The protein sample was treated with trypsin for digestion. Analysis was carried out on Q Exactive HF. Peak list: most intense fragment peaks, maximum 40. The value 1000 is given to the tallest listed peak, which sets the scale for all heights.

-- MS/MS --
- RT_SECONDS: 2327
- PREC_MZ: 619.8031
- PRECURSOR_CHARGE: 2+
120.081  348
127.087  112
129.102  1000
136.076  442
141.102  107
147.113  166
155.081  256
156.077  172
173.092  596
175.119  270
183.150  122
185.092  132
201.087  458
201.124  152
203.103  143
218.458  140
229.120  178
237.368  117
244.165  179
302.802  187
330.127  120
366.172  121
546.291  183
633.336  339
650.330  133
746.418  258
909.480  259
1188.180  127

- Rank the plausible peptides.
  - AEEYLSNVTGR, probability 99%

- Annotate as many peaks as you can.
  y1 (175.119), y5 (546.291), y6 (633.336), y7 (746.418), y8 (909.480), b2 (201.087), b3 (330.127), a2 (173.092), internal LS (201.124), imm(Y) (136.076)